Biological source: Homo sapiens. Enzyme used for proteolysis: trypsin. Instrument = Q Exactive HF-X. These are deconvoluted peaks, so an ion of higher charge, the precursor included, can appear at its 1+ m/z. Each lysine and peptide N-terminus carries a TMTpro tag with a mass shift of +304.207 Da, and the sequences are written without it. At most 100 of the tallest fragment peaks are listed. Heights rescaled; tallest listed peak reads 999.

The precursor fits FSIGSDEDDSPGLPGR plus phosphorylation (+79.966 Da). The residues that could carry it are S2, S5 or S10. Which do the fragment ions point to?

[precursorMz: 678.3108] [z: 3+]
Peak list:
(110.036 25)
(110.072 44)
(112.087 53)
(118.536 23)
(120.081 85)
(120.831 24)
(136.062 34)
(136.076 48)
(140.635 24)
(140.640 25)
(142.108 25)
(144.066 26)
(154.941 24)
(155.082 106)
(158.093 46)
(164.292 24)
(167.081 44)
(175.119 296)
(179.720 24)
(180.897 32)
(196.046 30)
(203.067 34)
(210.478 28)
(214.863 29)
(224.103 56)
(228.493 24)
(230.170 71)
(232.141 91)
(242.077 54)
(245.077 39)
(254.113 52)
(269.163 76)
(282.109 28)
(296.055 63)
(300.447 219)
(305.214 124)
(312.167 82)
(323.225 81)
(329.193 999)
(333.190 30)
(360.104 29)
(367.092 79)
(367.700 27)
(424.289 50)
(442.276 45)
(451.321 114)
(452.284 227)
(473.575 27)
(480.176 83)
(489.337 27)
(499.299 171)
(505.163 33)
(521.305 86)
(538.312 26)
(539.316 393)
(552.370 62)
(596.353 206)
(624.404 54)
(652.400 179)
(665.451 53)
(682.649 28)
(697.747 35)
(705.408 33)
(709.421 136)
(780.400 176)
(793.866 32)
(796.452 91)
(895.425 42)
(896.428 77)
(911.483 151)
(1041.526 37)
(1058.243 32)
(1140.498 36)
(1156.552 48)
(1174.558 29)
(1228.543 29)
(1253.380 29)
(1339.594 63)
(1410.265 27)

Assigned site S10: FSIGSDEDDS[+79.9663]PGLPGR. b5 at 796.452 and b6 at 911.483 can be matched with the modification on S10, but not with it on S5. The observation of b2 at 539.316, b3 at 652.400 and b6 at 911.483 is consistent with S10 and inconsistent with S2.

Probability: 99%
Ion assignments: 175.119 y1, 232.141 y2, 329.193 y3, 442.276 y4, 499.299 y5, 596.353 y6, 452.284 b1, 539.316 b2, 652.400 b3, 709.421 b4, 796.452 b5, 911.483 b6, 158.093 y1-NH3, 312.167 y3-NH3, 333.190 y7-H3PO4^2+, 780.400 y8-H3PO4, 895.425 y9-H3PO4, 521.305 b2-H2O, 1339.594 b10-H3PO4, 424.289 a1, 624.404 a3, 155.082 internal-PG, 203.067 internal-SD, 245.077 internal-DE, 360.104 internal-DED, 112.087 Imm-R-NH3, 120.081 Imm-F, 305.214 intact tag